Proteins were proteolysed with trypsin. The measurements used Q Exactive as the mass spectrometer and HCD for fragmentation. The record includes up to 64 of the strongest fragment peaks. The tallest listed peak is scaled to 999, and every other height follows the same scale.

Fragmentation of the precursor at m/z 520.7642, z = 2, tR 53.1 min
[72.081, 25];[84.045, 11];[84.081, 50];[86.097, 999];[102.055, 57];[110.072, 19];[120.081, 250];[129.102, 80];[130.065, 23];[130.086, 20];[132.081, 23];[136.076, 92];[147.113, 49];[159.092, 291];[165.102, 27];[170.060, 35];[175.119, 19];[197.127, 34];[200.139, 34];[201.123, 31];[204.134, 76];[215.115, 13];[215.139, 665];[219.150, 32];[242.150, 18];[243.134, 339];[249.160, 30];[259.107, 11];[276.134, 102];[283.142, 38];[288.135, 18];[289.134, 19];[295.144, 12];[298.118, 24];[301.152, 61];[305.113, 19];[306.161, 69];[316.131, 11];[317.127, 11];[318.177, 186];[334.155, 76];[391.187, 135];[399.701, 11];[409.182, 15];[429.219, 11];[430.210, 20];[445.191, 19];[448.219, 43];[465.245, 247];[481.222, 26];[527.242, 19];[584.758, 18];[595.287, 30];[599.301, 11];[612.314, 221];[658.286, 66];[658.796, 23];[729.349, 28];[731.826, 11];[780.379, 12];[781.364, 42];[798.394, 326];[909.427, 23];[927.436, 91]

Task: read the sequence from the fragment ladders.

Given a precursor m/z of 520.7642 and a charge of 2+, the neutral mass equals 1039.514 Da.

Take water plus a proton (19.018) as the start and read the y series from the C-terminus:
y1 147.113: +128.095 = K
y2 204.134: +57.021 = G
y3 318.177: +114.043 = N
y4 465.245: +147.068 = F
y5 612.314: +147.069 = F
y6 798.394: +186.080 = W
y7 927.436: +129.042 = E
From the final y ion to the full peptide (MH+): 113.09 = L/I

Calculated mass 1039.513 Da; matched peptide IEWFFNGK. Caveat: nothing in these steps tells L from I.

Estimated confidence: secure, 99%
Annotated peaks:
84.045	E-H2O immonium
84.081	K-NH3 immonium
86.097	L/I immonium
102.055	E immonium
120.081	F immonium
129.102	y1-H2O
130.086	y1-NH3
147.113	y1
159.092	W immonium
204.134	y2
215.139	a2
243.134	b2
288.135	internal-EW-CO
295.144	internal-FF
298.118	internal-EW-H2O
301.152	y3-NH3
306.161	internal-WF-CO
316.131	internal-EW
318.177	y3
334.155	internal-WF
391.187	y6-NH3++
399.701	y6++
448.219	y4-NH3
465.245	y4
481.222	internal-WFF
595.287	y5-NH3
612.314	y5
781.364	y6-NH3
798.394	y6
909.427	y7-H2O
927.436	y7